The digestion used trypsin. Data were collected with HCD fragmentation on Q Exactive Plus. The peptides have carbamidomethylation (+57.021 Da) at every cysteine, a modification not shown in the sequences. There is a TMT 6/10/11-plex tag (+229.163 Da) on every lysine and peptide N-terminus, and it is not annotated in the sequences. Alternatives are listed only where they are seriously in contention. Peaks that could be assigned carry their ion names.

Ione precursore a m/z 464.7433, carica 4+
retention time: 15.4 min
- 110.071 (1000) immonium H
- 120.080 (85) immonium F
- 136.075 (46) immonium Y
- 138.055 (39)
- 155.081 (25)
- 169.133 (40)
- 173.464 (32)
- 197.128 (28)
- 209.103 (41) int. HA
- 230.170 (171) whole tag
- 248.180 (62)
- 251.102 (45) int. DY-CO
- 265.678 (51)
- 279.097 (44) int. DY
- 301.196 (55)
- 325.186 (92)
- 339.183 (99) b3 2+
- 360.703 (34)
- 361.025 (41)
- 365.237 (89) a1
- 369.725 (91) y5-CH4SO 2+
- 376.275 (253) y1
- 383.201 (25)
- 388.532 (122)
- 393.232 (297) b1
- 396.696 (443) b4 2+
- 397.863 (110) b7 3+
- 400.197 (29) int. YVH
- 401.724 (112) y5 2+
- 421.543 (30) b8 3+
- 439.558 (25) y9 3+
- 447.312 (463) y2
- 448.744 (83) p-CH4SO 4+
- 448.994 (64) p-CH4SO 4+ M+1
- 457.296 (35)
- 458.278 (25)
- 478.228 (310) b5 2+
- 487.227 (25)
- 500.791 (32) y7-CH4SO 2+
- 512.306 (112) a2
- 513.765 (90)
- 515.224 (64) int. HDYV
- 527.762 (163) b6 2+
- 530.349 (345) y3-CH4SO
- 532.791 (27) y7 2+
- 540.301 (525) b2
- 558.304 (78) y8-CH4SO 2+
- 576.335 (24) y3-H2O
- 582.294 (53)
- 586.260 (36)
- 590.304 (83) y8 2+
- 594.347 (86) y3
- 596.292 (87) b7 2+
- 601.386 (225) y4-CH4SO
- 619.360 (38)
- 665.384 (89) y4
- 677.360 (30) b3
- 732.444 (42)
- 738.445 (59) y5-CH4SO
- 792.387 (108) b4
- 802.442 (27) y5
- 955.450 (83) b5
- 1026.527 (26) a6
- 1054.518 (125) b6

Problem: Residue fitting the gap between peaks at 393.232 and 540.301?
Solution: The spacing comes out at 147.069. That corresponds to phenylalanine (F), residue mass 147.068.

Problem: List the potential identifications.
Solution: YFHDYVHAM(ox)AK
Confidence: 99%
Other contenders: n/a

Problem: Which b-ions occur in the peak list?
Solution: b1, b2, b3, b4, b5, b6, b7 and b8.